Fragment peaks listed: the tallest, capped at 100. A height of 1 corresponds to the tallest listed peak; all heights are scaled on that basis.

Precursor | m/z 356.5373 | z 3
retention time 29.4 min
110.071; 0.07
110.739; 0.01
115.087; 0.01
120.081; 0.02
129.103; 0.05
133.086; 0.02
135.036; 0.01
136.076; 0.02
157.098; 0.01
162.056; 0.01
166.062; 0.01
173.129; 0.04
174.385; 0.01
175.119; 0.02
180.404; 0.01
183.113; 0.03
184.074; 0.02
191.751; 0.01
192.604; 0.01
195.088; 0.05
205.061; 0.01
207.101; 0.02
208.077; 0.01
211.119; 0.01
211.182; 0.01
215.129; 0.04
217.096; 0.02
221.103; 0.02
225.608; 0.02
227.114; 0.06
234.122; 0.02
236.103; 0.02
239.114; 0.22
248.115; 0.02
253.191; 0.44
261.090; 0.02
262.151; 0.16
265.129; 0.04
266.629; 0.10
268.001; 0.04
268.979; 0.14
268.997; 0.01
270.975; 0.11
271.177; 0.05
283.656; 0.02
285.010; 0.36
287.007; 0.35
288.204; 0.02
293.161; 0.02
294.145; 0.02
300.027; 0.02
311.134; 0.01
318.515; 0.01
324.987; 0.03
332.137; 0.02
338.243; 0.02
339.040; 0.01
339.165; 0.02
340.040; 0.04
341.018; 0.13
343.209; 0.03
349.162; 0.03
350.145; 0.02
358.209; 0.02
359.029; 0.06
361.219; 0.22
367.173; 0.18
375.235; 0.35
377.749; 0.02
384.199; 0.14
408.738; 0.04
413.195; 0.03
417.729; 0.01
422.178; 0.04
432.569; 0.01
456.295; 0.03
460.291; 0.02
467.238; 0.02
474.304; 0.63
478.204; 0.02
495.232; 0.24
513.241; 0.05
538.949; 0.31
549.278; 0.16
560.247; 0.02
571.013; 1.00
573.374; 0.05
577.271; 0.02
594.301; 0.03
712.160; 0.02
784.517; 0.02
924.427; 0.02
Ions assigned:
ion	m/z
y2	288.204
y3	375.235
y4	474.304
y5	573.374
b2	239.114
b3	367.173
b4	495.232
b5	594.301
y2-17	271.177
y3-17	358.209
y4-18	456.295
b2-18	221.103
b3-18	349.162
b3-17	350.145
b4-17	478.204
b5-17	577.271
a2	211.119
a4	467.238
int. VSR	343.209
H immonium	110.071
Matches: {"THQQVVSRI": "99%"}
Chemical formula: C45H78N16O14
Calculated mass: 1066.5883 Da
Matched intensity: 29%
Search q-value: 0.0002
Species: Homo sapiens

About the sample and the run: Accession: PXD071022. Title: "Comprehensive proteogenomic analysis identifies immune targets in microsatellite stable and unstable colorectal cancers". The material is from Homo sapiens. Conditions of this sample: material: primary tumor tissue (colon); clinical group: colorectal adenocarcinoma; extract: HLA class I peptides (W6/32 immunoprecipitation). A protease was not used on the sample before the peptides were measured. MS/MS acquired on Orbitrap Ascend.